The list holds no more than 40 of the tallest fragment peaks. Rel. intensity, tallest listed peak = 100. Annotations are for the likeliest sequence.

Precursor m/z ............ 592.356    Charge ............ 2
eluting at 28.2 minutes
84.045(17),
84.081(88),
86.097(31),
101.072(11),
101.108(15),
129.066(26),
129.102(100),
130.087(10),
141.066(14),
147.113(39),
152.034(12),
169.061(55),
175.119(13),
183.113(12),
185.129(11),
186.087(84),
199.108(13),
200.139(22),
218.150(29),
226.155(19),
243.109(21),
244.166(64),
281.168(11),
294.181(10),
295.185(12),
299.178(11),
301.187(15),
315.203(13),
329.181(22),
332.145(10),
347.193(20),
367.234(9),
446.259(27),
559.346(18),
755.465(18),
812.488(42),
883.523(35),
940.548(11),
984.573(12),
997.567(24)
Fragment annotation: y1 +K 147.11, y2 +P 244.17, y3 +A 315.20, y9 883.52, y10 +T 984.57, b2 +KA 200.14, b3 +T 301.19, b10 940.55, y1-H2O 129.10, y1-NH3 130.09, y2-H2O 226.16, b2-NH3 183.11, a1 101.11, imm K-NH3 84.08, imm L/I 86.10
Hits:
1. KATPSASLLAPK	0.90
PTMs: none | Formula: C53H94N14O16 | Backbone bonds with an ion: 5 of 11 | Protein: Glutathione hydrolase proenzyme (ggt, Q1DCI3) | Position in protein: 373-384 | Organism: Myxococcus xanthus
Likely interfering peptide: GQGQGPVLVEAK (2+, m/z 591.83): b2 186.09, y2 218.15, b3 243.11, y3 347.19, y4 446.26, y5 559.35, y7 755.47, y8 812.49, y10 997.57

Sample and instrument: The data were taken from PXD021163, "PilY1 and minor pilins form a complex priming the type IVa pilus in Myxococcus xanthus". Origin (species): Myxococcus xanthus DK 1622. Experimental condition: strain: DK1622 derivative. Proteins were digested with trypsin. Instrument for these spectra: Q Exactive.